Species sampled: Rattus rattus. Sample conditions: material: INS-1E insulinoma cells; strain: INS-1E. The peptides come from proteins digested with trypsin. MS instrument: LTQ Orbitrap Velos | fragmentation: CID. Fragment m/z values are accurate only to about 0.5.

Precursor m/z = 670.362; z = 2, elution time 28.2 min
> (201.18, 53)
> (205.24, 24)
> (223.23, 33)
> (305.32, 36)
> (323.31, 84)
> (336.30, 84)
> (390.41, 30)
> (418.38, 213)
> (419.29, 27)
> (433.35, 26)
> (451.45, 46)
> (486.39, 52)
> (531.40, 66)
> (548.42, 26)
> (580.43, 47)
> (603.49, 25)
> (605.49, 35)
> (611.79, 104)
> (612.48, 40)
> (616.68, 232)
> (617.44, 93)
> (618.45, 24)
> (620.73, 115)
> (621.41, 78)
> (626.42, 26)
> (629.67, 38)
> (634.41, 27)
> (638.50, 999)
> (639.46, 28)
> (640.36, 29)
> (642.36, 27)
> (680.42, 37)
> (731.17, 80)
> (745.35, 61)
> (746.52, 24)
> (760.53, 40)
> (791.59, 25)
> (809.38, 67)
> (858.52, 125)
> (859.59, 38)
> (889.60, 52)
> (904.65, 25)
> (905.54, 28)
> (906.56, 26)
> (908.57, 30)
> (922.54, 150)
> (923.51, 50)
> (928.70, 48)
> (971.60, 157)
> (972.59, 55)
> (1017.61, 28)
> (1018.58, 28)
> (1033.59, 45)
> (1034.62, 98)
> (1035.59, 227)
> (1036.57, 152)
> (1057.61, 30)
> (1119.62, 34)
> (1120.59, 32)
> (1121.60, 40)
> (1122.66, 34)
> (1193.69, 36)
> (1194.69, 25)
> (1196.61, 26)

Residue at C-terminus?
R, arginine.

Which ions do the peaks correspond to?
390.41 (a1), 418.38 (b1), 419.29 (b1 M+1), 531.40 (b2), 642.36 (b3-H2O), 680.42 (y5), 809.38 (y6), 889.60 (b5), 905.54 (y7-NH3), 922.54 (y7), 923.51 (y7 M+1)

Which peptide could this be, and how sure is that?
(+304.21)-LIETQM(+15.99)ER - high

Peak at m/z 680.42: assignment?
Identity of m/z 680.42: y5 - the last 5 residues (TQMER), charge 1+.

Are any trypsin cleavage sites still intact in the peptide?
None were missed.

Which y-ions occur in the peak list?
y5, y6 and y7.